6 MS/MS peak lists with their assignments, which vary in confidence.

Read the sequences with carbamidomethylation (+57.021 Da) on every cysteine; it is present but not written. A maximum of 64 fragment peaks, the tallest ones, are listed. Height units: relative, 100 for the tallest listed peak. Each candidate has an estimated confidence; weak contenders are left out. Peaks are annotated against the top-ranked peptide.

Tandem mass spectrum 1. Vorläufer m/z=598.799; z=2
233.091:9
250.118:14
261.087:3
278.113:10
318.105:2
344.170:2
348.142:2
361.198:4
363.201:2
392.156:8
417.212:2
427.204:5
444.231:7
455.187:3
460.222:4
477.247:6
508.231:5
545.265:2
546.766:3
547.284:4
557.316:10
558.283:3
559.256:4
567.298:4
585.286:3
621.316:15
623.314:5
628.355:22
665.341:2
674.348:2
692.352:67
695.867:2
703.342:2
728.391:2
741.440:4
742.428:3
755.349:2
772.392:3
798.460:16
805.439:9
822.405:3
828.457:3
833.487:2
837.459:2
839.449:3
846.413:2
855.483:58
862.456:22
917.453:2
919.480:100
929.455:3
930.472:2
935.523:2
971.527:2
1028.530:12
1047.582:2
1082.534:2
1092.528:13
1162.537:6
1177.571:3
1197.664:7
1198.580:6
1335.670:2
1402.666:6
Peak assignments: 361.198 y2 | 508.231 y3 | 621.316 y4 | 692.352 y5 | 805.439 y6 | 862.456 y7 | 919.480 y8 | 1082.534 y9 | 278.113 b2 | 392.156 b4 | 344.170 y2-NH3 | 444.231 y3-CH4SO | 557.316 y4-CH4SO | 628.355 y5-CH4SO | 741.440 y6-CH4SO | 798.460 y7-CH4SO | 855.483 y8-CH4SO | 261.087 b2-NH3 | 318.105 b3-NH3 | 559.256 b6-NH3 | 772.392 b8-CH4SO | 250.118 a2
ID: NYGGIALM[Oxidation]WR (confidence 99%)
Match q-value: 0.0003
Taxon: Mus musculus

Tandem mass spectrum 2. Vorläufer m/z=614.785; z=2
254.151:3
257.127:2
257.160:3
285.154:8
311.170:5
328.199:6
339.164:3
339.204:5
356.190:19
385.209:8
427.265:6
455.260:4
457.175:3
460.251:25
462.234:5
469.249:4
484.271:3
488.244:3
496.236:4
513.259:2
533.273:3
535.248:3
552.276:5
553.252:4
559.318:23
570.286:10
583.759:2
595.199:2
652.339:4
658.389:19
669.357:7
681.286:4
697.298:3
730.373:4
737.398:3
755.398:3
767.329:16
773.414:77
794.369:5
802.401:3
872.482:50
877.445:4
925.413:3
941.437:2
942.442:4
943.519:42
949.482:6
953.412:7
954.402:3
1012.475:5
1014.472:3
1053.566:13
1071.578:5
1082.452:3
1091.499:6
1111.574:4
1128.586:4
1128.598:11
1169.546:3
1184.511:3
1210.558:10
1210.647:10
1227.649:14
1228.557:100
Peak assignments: 462.234 y3 | 533.273 y4 | 1091.499 y10 | 767.329 b8 | 953.412 b9 | 1082.452 b10 | 925.413 a9 | 1228.557 prec
ID: HGSGDLEAWEK (confidence 65%)

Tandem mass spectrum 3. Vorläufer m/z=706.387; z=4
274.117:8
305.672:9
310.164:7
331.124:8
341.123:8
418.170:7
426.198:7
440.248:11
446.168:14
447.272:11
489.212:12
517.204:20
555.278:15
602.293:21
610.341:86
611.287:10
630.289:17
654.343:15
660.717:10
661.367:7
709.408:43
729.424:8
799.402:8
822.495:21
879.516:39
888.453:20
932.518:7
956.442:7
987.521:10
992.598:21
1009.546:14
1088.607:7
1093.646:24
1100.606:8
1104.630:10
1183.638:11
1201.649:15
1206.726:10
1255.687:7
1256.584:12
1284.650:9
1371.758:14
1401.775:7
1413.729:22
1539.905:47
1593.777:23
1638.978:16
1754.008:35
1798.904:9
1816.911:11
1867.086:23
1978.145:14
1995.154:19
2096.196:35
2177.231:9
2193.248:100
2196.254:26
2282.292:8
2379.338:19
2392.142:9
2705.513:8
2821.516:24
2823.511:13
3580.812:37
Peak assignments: 610.341 y5 | 305.672 y5²⁺ | 709.408 y6 | 822.495 y7 | 879.516 y8 | 992.598 y9 | 1093.646 y10 | 1206.726 y11 | 1539.905 y14 | 1638.978 y15 | 1754.008 y16 | 1867.086 y17 | 1995.154 y18 | 2096.196 y19 | 2193.248 y20 | 2379.338 y21 | 630.289 b6 | 956.442 b9 | 1088.607 y20-NH3²⁺ | 426.198 b5-H2O | 1183.638 b23-NH3²⁺ | 602.293 a6 | 331.124 int. ASGD | 440.248 int. PTQL | 446.168 int. SGDW | 447.272 int. PHVI | 555.278 int. PTQLD | 654.343 int. PTQLDV
ID: IASGDWPTQLDVPHVITLGLVGLQHR (confidence 99%)
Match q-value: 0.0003
Taxon: Mus musculus

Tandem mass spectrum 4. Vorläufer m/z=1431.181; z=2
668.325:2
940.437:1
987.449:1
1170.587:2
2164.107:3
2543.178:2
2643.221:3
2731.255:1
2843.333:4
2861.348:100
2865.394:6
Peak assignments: 668.325 y7 | 940.437 y11 | 987.449 b9 | 2643.221 b26 | 2731.255 y27-NH3 | 2861.348 prec
ID: LADQCTGLQGFLVFHSFGGGTGSGFTSL (confidence 60%)

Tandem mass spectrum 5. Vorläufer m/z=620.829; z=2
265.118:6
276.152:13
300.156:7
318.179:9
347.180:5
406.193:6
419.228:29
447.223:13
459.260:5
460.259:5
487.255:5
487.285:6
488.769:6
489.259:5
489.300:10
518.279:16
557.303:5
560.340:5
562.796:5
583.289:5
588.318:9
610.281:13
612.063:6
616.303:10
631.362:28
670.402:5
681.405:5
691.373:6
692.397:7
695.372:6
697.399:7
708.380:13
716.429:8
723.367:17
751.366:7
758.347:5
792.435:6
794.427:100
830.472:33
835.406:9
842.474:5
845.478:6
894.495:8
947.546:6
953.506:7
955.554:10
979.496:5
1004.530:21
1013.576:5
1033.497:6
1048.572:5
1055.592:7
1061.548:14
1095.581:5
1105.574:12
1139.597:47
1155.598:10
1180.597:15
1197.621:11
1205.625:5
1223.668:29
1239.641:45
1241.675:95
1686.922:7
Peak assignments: 276.152 y2 | 518.279 y4 | 631.362 y5 | 794.427 y6 | 488.769 y8²⁺ | 1139.597 y9 | 265.118 b2 | 447.223 b4 | 610.281 b5 | 723.367 b6 | 419.228 a4 | 695.372 a6 | 406.193 int. YLE | 459.260 int. T[Dehydrated]VYL
ID: TYT[Dehydrated]VYLELEK (confidence 85%)
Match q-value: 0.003
Taxon: Mus musculus

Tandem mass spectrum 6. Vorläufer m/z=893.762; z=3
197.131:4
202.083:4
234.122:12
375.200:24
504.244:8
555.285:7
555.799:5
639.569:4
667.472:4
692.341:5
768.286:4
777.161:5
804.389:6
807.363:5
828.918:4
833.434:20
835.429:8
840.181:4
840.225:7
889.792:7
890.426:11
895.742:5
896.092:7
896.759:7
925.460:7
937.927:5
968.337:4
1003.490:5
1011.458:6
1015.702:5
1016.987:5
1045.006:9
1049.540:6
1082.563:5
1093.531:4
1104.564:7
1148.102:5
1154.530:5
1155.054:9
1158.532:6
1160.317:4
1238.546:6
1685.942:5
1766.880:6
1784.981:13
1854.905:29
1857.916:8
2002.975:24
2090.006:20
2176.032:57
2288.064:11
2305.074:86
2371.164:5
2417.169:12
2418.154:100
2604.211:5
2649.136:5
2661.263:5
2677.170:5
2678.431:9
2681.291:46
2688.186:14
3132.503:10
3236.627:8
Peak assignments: 833.434 y7 | 1854.905 y15 | 1045.006 y17²⁺ | 2176.032 y18 | 2305.074 y19 | 2418.154 y20 | 375.200 b3 | 504.244 b4 | 1011.458 b8 | 2288.064 y19-NH3 | 807.363 b7-H2O | 234.122 a2
ID: NFIESSFWNFDALFQPQQHPAR (confidence 85%)
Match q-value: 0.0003
Taxon: Mus musculus

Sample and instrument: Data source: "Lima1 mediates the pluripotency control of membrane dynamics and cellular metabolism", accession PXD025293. Sample organism: Mus musculus. Proteolysis: trypsin. Spectra were acquired on timsTOF Pro. Note that fragments of known charge are reported as if singly charged.